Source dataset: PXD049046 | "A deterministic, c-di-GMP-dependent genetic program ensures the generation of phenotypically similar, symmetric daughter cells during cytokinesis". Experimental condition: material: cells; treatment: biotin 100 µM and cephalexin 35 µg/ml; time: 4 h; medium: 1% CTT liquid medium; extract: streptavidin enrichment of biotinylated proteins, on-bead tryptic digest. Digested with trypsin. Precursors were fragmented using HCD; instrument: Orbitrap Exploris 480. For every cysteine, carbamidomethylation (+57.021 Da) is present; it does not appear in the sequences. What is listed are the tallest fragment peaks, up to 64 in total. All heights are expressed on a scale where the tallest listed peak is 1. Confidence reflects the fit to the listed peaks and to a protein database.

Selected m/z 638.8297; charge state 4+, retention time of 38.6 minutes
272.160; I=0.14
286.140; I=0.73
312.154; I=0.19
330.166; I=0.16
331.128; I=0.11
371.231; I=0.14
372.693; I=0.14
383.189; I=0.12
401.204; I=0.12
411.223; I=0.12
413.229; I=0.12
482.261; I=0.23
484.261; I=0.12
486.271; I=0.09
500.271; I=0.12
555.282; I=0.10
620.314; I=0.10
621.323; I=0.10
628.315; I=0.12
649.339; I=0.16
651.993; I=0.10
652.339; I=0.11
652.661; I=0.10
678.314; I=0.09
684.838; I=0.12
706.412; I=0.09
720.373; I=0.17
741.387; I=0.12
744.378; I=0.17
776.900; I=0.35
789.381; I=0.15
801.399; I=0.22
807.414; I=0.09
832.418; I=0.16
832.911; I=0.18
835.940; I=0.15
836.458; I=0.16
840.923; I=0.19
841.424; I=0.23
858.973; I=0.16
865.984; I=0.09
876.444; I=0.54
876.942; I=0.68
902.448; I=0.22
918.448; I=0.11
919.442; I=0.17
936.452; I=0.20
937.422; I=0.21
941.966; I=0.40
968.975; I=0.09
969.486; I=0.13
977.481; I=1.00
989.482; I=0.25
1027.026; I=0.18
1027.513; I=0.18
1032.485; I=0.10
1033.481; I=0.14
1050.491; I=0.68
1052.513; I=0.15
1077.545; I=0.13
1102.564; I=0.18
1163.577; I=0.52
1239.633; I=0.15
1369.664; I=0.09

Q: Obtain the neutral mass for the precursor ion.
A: 2551.290 Da, from (m/z − 1.00728) × 4.

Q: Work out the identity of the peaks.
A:
  977.481 y18^2
  286.140 b3
  876.942 b17^2 iso1
  876.444 b17^2
  941.966 y17^2
  776.900 y14^2
  989.482 y9
  482.261 b5-H2O
  841.424 y15^2 iso1
  801.399 y7
  902.448 y8
  312.154 internal DLT-H2O
  840.923 y15^2
  1102.564 y10
  1027.026 y19^2
  744.378 y6
  832.418 y15-NH3^2
  330.166 internal DLT
  1239.633 y11
  272.160 internal TVA
  372.693 y6^2
  1077.545 y20^2
  684.838 y12^2
  741.387 y13^2
  413.229 y3
  401.204 y7^2
  484.261 y4
  628.315 y17^3
  500.271 b5
  651.993 y18^3
  620.314 y11^2
  968.975 y18-NH3^2

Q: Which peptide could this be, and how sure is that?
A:
1. VADLTVAMAQALEHLSTGPYAHTR [secure]

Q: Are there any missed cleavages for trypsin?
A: Missed sites: 0.